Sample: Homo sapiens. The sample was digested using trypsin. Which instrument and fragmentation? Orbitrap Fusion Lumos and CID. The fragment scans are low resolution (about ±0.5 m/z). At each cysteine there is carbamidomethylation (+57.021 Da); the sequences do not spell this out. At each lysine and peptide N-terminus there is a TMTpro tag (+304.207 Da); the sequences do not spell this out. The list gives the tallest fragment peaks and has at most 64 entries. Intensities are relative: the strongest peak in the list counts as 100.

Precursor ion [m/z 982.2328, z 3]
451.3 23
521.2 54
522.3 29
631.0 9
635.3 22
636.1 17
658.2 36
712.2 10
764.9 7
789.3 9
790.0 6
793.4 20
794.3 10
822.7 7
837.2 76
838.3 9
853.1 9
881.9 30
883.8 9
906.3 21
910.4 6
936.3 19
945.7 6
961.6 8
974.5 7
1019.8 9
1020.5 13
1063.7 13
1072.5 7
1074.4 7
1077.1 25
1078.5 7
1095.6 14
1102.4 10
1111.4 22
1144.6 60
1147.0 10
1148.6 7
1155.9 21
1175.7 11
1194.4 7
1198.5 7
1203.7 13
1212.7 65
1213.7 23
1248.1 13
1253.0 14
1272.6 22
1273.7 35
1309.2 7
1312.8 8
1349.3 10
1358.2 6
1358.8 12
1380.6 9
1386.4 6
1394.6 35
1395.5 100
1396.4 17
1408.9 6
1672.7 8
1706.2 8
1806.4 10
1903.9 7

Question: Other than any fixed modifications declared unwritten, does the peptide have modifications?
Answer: No modification to report.

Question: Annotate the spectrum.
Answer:
| m/z | ion |
|---|---|
| 451.3 | y(1) |
| 635.3 | y(3) |
| 793.4 | y(5) |
| 1175.7 | y(9) |
| 1272.6 | y(10) |
| 853.1 | y(11)(2+) |
| 881.9 | y(12)(2+) |
| 631.0 | y(13)(3+) |
| 974.5 | y(14)(2+) |
| 1095.6 | y(16)(2+) |
| 1144.6 | y(17)(2+) |
| 1212.7 | y(18)(2+) |
| 521.2 | b(2) |
| 658.2 | b(3) |
| 1672.7 | b(10) |
| 837.2 | b(10)(2+) |
| 936.3 | b(12)(2+) |
| 1020.5 | b(14)(2+) |
| 1155.9 | b(17)(2+) |
| 1248.1 | b(19)(2+) |
| 1147.0 | b(17)-NH3(2+) or b(17)-H2O(2+) |
| 794.3 | y(5) M+1 |

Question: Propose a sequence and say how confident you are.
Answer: TDHPEIGEGKPTPALSALAK - 99%

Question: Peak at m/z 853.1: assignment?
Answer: Identity of m/z 853.1: y(11)(2+) - the last 11 residues (KPTPALSALAK), charge 2+.

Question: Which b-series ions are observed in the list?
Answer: b2, b3, b10, b12, b14, b17 and b19.